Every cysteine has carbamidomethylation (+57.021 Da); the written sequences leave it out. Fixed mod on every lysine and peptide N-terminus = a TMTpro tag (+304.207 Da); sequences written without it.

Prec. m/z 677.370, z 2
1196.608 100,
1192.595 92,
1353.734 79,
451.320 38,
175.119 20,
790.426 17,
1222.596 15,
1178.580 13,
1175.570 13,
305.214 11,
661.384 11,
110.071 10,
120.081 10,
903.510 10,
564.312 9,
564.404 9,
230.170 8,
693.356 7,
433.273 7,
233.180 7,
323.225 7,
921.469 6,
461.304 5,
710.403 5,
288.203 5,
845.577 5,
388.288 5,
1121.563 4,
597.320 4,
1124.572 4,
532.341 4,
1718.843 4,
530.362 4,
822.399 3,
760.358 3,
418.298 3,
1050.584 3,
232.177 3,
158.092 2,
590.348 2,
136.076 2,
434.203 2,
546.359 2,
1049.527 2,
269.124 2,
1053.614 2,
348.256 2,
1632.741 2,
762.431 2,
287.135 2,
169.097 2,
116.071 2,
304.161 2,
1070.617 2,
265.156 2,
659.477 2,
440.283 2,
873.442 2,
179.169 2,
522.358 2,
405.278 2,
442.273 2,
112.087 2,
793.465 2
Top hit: QVEELFER
Estimated confidence: 0.99
Share of listed intensity explained: 35%; From protein: General transcription factor II-I (Gtf2i, Q5U2Y1); Protein positions: 345-352; Taxon: Rattus norvegicus; Neutral mass: 1352.725 Da; Order taken from the database: none
Peak annotations: 112.087 R-NH3 immonium; 120.081 F immonium; 158.092 y1-NH3; 175.119 y1; 287.135 y2-NH3; 304.161 y2; 305.214 intact tag; 405.278 a1; 433.273 b1; 434.203 y3-NH3; 532.341 b2; 564.312 y4; 661.384 b3; 693.356 y5; 762.431 a4; 790.426 b4; 822.399 y6; 903.510 b5; 921.469 y7; 1050.584 b6; 1353.734 parent

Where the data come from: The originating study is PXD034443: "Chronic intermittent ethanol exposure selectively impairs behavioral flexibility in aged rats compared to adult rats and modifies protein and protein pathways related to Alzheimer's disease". This sample is of Rattus norvegicus origin. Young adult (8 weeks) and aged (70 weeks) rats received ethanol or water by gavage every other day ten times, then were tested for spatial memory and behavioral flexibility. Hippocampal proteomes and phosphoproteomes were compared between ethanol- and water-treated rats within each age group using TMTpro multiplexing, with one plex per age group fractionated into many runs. The sample: material: hippocampus; time: aged (70 weeks old at start); tmt mix: ethanol gavage and water gavage rats; fraction: 16. Proteins were digested with trypsin. Spectra from Q Exactive HF.